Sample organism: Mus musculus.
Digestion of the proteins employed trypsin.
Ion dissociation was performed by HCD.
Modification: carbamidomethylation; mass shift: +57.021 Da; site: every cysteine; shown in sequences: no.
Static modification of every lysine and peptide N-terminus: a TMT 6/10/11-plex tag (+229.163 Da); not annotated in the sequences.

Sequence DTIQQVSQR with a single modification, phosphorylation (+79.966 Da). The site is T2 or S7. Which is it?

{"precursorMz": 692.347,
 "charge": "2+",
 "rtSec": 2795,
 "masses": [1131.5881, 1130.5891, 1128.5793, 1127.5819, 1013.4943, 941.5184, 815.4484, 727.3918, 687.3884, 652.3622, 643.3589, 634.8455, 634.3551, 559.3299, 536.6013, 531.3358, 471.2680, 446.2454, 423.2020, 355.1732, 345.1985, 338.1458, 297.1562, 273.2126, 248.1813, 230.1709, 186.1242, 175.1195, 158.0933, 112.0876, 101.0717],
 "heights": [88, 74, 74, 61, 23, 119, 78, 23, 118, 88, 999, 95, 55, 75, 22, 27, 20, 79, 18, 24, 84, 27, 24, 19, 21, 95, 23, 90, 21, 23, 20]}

With the modification at S7, the peptide reads DTIQQVS(+79.97)QR. For b2 at 446.2454, b4 at 687.3884 and b5 at 815.4484, S7 gives a match and placement on T2 gives none.

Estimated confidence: near certain
Identified fragments: y1 = 175.1195; b1 = 345.1985; b2 = 446.2454; b3 = 559.3299; b4 = 687.3884; b5 = 815.4484; y1-NH3 = 158.0933; y4-H3PO4 = 471.2680; y6-H3PO4 = 727.3918; y8-H3PO4 = 941.5184; a3 = 531.3358; precursor-H3PO4 2+ = 643.3589; imm Q = 101.0717; imm R-NH3 = 112.0876; tag ion = 230.1709